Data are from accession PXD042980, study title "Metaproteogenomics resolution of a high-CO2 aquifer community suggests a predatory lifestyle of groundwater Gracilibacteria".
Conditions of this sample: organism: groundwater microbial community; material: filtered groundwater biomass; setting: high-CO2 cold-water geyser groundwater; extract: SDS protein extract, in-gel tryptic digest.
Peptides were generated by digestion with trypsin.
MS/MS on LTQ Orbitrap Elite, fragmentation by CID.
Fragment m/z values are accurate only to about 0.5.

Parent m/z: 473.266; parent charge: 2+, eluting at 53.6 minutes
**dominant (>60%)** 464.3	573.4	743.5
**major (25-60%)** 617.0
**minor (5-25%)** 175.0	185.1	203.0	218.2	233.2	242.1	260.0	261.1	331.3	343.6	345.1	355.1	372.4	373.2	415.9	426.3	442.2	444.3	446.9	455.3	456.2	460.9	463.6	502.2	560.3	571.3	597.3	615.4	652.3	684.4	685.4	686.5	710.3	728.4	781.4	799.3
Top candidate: DSGLELLAK (99%)
PTMs: none; Chemical formula: C41H72N10O15; Matched intensity: 69%; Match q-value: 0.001; Measured neutral mass: 944.517 Da; Order not fixed by the main ion series: none
Fragment assignments:
| m/z | ion |
|---|---|
| 218.2 | y2 |
| 331.3 | y3 |
| 444.3 | y4 |
| 573.4 | y5 |
| 686.5 | y6 |
| 743.5 | y7 |
| 372.4 | y7^2 |
| 415.9 | y8^2 |
| 203.0 | b2 |
| 260.0 | b3 |
| 373.2 | b4 |
| 502.2 | b5 |
| 615.4 | b6 |
| 728.4 | b7 |
| 799.3 | b8 |
| 185.1 | b2-H2O |
| 242.1 | b3-H2O |
| 355.1 | b4-H2O |
| 597.3 | b6-H2O |
| 781.4 | b8-H2O |
| 175.0 | a2 |
| 464.3 | p-H2O^2 |